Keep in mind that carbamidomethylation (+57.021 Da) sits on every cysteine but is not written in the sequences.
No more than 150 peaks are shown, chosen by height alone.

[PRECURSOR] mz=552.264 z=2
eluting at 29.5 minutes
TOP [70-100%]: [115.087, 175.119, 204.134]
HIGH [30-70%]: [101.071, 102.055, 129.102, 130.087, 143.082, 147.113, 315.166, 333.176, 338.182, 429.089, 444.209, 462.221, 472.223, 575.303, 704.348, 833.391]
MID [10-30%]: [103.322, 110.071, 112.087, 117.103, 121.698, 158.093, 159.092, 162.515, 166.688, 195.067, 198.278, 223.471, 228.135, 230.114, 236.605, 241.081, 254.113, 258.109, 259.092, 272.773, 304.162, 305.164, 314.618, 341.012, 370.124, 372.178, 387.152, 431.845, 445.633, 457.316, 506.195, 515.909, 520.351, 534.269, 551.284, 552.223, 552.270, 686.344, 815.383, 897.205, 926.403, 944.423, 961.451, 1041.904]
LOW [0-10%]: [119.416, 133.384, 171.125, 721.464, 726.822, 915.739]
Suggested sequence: [Carbamyl]-VQEEIEEGK
Confidence: secure, 99%
Calculated mass: 1102.5142 Da
Intensity explained: 58%
Matched peaks: imm. Q 101.07, imm. E 102.06, a1 115.09, y1-H2O 129.10, y1-NH3 130.09, b1 143.08, y1 147.11, y2 204.13, internal QE-CO 230.11, internal EE-H2O 241.08, b2-NH3 254.11, internal QE 258.11, internal EE 259.09, y3-H2O 315.17, y3 333.18, internal EEI 372.18, internal QEE 387.15, y4-H2O 444.21, y4 462.22, y8-H2O 2+ 472.22, y5 575.30, y6-H2O 686.34, y6 704.35, y7-H2O 815.38, y7 833.39, y8-NH3 944.42, y8 961.45

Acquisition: The sample derives from Homo sapiens. Sample details: clinical group: histologically normal; time: adult; material: adrenal gland; extract: basic reversed-phase peptide fractionation; method: basic reversed-phase fractionation, LTQ Orbitrap Velos; fraction: 06. Enzymatic digestion was performed using trypsin. How were the ions fragmented? By HCD.